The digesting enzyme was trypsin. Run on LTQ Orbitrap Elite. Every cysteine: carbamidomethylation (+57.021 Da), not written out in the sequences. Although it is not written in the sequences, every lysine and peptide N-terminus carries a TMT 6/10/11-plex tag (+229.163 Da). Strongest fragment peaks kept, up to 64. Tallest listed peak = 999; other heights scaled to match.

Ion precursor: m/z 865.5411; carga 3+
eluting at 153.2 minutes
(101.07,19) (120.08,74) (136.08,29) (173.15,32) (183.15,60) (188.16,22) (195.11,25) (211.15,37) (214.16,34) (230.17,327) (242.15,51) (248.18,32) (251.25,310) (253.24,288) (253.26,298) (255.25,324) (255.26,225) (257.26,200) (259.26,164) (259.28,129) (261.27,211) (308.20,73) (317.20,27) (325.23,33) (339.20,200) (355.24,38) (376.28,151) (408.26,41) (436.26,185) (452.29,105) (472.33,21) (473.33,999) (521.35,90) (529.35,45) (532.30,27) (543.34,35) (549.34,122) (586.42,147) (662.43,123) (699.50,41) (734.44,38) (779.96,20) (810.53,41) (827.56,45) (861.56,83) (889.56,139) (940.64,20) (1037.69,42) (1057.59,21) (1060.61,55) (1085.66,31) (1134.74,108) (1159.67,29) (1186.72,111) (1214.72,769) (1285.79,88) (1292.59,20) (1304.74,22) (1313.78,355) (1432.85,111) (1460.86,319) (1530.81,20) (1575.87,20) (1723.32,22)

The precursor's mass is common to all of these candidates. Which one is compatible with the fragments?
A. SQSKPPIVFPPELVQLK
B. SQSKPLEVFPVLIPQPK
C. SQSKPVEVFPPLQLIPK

C. Per candidate, the matched b and y ions number 4 for A, 5 for B and 14 for C.

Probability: 0.99
Assignments:
m/z 101.07: immonium Q
m/z 120.08: immonium F
m/z 183.15: PL-28 internal
m/z 195.11: PP internal
m/z 211.15: PL internal
m/z 214.16: LQ-28 internal
m/z 230.17: cleaved tag
m/z 242.15: LQ internal
m/z 308.20: PPL internal
m/z 317.20: b1
m/z 339.20: PLQ internal
m/z 355.24: LQL internal
m/z 376.28: y1
m/z 436.26: PPLQ internal
m/z 452.29: PLQL internal
m/z 473.33: y2
m/z 532.30: b3
m/z 543.34: b6^2
m/z 549.34: PPLQL internal
m/z 586.42: y3
m/z 662.43: PPLQLI internal
m/z 699.50: y4
m/z 810.53: y5-17
m/z 827.56: y5
m/z 861.56: a4
m/z 889.56: b4
m/z 940.64: y6
m/z 1037.69: y7
m/z 1186.72: a7
m/z 1214.72: b7
m/z 1285.79: a8
m/z 1313.78: b8
m/z 1460.86: b9